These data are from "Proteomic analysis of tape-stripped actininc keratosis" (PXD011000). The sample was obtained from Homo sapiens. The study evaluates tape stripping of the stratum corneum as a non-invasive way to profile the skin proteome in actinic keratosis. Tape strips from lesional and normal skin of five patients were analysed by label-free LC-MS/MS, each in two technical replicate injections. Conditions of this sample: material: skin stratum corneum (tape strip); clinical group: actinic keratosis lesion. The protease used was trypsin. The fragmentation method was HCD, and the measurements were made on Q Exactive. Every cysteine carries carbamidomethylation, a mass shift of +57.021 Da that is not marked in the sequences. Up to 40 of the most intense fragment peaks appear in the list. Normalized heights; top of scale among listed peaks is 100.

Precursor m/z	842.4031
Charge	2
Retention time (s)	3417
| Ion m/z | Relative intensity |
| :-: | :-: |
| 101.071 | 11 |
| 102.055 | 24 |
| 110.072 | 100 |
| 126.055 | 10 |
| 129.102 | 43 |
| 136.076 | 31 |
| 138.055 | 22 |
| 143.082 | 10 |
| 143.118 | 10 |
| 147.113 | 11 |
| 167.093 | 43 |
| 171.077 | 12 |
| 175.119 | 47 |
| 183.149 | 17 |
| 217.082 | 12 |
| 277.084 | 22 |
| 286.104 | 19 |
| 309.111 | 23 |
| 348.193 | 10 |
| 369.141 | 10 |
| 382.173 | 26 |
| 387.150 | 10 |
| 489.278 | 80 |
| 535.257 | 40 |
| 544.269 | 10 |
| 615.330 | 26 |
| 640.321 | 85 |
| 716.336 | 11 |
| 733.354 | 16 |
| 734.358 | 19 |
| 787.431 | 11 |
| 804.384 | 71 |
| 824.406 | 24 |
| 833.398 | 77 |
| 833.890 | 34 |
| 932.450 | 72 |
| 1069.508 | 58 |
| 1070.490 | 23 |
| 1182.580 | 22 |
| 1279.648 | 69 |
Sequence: ESSTPLHQAEDSQVR (confidence 99%)
Modified residues: none | Calculated mass: 1682.7860 Da | Precursor error: +3.4 ppm | Matched intensity: 68% | Backbone bonds with an ion: 9 of 14 | From protein: Alpha-2-macroglobulin-like protein 1 (A2ML1, A8K2U0) | Location: 716-730 | Organism: Homo sapiens | Neutral mass: 1682.792 Da
Assignments: 175.119 = y1, 489.278 = y4, 733.354 = y6, 804.384 = y7, 932.450 = y8, 1069.508 = y9, 535.257 = y9++, 1182.580 = y10, 1279.648 = y11, 640.321 = y11++, 734.358 = y13++, 217.082 = b2, 286.104 = b3-H2O, 387.150 = b4-H2O, 102.055 = a1, 833.398 = precursor-H2O++, 833.890 = precursor-NH3++, 101.071 = Q immonium, 110.072 = H immonium